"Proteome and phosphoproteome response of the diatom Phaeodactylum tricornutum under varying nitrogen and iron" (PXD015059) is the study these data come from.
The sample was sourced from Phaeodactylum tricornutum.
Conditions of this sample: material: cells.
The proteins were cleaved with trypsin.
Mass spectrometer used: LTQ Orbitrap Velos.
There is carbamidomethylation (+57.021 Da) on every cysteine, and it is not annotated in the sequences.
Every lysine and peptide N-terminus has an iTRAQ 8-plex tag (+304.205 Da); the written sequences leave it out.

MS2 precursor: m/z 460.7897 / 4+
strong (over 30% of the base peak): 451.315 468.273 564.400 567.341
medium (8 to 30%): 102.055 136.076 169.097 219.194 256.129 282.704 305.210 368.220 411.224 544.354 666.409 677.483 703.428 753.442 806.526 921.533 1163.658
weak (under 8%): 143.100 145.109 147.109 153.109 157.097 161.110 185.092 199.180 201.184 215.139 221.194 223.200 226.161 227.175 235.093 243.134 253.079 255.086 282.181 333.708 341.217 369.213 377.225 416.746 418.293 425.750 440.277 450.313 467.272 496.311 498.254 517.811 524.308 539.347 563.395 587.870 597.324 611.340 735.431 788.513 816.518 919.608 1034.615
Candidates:
1. YVVSPAIELLK (0.99)
Formula: C73[13C]14H146N18[15N]2O22 | Calculated monoisotopic mass: 1839.1331 Da | Mass error: -1.8 ppm | Share of listed intensity explained: 80% | Cleavages seen: 9 of 10 | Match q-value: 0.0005 | Protein match: Catalase (PTTT1_LOCUS50403, A0A8J9X883) | Location: 23-33 | Order not fixed by the main ion series: P5-A6
Peaks accounted for:
102.055 imm. E
136.076 imm. Y
157.097 int(SP-CO)
169.097 int(PA)
185.092 int(SP)
199.180 int(LL-CO)
215.139 int(IE-CO)
226.161 y1^2+
227.175 int(LL)
243.134 int(IE)
256.129 int(SPA)
282.181 int(PAI)
282.704 y2^2+
305.210 tag ion
369.213 int(SPAI)
411.224 int(PAIE)
440.277 a1
451.315 y1
468.273 b1
524.308 int(PAIEL)
539.347 a2
544.354 y7^2+
564.400 y2
567.341 b2
587.870 y8^2+
666.409 b3
677.483 y3
735.431 b4-H2O
753.442 b4
788.513 y4-H2O
806.526 y4
919.608 y5
921.533 b6
1034.615 b7
1163.658 b8